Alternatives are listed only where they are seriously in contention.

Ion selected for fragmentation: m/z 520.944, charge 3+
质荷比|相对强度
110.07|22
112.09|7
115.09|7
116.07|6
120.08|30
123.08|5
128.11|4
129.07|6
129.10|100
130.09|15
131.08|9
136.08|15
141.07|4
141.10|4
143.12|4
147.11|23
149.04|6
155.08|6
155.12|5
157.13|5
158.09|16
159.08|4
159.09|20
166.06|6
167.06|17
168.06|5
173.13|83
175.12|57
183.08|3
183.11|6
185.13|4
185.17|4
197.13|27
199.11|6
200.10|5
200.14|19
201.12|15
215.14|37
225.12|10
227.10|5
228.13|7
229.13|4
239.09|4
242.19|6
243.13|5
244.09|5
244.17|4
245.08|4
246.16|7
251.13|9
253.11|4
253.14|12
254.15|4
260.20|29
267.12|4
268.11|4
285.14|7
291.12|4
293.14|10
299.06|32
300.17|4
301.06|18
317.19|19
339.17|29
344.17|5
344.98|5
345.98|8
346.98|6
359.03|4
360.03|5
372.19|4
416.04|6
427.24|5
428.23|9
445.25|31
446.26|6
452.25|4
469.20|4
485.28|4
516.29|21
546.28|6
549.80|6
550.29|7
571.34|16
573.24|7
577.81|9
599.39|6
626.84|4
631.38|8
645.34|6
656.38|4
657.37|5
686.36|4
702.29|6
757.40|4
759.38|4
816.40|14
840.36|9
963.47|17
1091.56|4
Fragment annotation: 112.09: imm R-NH3, 120.08: imm F, 158.09: y1-NH3, 175.12: y1, 215.14: a2, 225.12: b2-H2O, 229.13: y2-NH3, 243.13: b2, 246.16: y2, 300.17: y3-NH3, 317.19: y3, 339.17: b3-H2O, 427.24: y4-H2O, 428.23: y4-NH3, 445.25: y4, 452.25: b4-H2O, 516.29: y5, 546.28: y10^2, 645.34: y6, 759.38: y7, 816.40: y8, 963.47: y9, 1091.56: y10
Leading candidate: ELNLKFGNEAQAAR
Conf.: almost certain
Elemental formula: C67H109N21O22
Calculated mass: 1559.8056 Da
Matched intensity: 30%
Backbone bonds with an ion: 11 of 13
Protein match: Uncharacterized protein (NITMOv2_0954, A0A0K2G8V4)
Protein positions: 58-71
Measured neutral mass: 1559.810 Da

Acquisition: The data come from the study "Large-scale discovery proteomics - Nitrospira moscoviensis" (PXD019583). The sample material stems from Nitrospira moscoviensis. Conditions of this sample: strain: M-1; genome: NZ_CP011801.1; material: cells; medium: NOB mineral salts medium with nitrite; setting: membrane bioreactor, steady state; extract: membrane protein fraction (DDM solubilised). The protein sample was treated with trypsin for digestion. Instrument = Q Exactive.